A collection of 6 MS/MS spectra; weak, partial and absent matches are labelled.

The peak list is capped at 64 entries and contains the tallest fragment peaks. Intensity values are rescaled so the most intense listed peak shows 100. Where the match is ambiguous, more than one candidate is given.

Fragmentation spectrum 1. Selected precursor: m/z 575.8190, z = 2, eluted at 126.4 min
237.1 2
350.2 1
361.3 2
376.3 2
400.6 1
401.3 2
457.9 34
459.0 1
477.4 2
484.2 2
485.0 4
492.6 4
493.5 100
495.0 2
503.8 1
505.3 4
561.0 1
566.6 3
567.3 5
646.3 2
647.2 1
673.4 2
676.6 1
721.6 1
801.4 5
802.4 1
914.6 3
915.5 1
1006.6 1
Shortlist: unidentified

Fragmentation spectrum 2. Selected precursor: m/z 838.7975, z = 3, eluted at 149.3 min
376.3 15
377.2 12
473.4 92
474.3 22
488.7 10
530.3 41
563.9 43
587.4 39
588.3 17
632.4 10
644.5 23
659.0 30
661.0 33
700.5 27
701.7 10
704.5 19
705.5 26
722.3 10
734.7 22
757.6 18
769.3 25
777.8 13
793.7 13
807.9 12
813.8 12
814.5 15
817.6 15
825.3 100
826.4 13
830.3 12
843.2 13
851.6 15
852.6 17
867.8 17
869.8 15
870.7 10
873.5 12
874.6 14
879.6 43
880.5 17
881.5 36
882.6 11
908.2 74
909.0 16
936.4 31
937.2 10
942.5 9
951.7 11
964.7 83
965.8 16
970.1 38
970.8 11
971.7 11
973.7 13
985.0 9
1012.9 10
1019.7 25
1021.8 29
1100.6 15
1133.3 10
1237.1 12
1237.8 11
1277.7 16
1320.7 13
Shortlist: none found

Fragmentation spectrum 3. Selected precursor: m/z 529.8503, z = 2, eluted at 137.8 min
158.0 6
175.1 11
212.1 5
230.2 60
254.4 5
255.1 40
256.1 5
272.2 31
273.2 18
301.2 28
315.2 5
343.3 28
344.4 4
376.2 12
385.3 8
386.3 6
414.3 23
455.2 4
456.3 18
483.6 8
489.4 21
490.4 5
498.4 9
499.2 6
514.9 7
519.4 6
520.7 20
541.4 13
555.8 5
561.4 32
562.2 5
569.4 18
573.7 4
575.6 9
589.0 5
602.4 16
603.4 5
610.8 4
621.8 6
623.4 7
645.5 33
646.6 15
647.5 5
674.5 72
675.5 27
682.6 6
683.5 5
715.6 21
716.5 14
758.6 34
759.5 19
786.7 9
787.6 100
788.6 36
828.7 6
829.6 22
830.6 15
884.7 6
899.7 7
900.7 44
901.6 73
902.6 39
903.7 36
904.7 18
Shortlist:
1) (tmt)-ALFLIPR (confidence 90%)
Assigned peaks:
  787.6 b5
  674.5 b4
  255.1 y2-17
  788.6 b5+i
  758.6 y6
  645.5 y5
  561.4 b3
  272.2 y2
  301.2 b1
  675.5 b4+i
  414.3 b2
  759.5 y6+i
  646.6 y5+i
  175.1 y1
  498.4 y4
  385.3 y3
  884.7 b6
  562.2 b3+i

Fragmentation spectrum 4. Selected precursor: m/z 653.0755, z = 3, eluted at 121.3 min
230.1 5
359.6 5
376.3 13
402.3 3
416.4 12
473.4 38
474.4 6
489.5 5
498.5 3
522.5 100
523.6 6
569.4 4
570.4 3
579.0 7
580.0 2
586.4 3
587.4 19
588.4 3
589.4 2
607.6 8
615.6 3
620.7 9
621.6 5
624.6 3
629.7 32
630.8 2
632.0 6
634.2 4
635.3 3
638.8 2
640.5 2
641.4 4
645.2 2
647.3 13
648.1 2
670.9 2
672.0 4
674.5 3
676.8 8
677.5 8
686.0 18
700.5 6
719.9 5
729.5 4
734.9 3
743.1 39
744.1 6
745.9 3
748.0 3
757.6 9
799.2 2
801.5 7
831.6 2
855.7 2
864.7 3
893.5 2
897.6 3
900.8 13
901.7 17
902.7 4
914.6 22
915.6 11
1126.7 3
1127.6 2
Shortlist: unknown

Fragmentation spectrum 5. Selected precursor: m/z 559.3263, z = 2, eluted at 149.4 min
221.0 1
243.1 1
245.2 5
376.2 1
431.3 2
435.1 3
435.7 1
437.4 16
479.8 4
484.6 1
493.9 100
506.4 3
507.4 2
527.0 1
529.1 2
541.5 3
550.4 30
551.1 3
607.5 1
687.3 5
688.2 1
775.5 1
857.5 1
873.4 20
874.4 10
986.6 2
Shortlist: no peptide assigned

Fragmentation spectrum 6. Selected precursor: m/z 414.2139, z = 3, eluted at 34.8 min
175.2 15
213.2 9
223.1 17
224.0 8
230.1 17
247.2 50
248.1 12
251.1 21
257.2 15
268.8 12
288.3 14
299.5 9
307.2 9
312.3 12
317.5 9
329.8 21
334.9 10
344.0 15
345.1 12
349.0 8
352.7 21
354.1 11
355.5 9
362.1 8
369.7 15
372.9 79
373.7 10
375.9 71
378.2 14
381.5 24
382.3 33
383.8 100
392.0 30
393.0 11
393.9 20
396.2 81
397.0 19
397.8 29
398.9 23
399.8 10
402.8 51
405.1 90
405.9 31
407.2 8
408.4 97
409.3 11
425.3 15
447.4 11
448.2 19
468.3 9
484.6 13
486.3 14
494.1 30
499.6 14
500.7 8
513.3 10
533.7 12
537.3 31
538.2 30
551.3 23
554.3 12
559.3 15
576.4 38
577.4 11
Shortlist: unassigned

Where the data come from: Source organism: Homo sapiens. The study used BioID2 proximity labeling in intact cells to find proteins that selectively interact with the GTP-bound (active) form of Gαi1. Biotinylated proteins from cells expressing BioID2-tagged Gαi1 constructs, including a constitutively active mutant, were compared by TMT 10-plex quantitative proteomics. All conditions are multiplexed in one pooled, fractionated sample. Enzyme: trypsin. Fragmentation was carried out by CID, with Orbitrap Fusion as the instrument. MS2 resolution: low (0.5 m/z tolerance).